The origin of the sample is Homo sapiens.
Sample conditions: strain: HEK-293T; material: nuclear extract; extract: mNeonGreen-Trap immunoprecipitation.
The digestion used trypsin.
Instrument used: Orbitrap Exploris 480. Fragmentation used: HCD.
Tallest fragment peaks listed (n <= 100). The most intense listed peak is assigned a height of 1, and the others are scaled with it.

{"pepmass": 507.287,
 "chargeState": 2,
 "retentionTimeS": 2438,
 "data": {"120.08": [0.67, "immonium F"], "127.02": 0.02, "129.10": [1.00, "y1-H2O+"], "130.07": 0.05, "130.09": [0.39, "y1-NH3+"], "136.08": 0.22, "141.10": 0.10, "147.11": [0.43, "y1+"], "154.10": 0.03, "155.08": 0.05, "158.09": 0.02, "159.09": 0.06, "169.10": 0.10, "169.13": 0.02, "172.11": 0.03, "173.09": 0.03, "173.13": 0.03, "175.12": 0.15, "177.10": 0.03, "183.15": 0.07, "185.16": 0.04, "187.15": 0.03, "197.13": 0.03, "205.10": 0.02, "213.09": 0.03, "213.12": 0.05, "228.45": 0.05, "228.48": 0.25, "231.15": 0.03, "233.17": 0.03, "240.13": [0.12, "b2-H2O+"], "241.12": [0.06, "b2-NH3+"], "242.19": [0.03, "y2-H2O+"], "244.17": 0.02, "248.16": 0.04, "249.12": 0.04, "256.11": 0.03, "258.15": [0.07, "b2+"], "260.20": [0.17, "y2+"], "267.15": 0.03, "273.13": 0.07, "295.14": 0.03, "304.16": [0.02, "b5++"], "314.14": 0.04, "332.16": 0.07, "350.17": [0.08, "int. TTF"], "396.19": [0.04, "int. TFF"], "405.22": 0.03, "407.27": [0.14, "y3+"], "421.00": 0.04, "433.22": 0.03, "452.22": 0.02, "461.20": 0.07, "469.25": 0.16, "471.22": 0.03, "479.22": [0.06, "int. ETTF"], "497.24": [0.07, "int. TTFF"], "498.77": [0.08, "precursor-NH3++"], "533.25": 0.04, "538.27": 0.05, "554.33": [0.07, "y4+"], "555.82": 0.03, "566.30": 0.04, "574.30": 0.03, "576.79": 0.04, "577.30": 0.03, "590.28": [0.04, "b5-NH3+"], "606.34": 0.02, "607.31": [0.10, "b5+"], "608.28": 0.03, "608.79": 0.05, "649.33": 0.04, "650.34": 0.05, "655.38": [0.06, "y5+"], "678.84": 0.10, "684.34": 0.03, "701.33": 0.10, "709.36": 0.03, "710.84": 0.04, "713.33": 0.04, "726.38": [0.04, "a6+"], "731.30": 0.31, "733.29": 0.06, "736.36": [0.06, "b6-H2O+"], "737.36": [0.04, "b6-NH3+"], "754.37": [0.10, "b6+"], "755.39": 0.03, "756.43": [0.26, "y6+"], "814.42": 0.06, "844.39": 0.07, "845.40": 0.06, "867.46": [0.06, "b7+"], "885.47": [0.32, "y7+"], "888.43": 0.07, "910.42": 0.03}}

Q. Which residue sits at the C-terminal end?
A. Residue: lysine (K).

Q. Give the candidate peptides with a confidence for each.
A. KETTFFLK
Estimated probability: 99%
Other possibilities: none found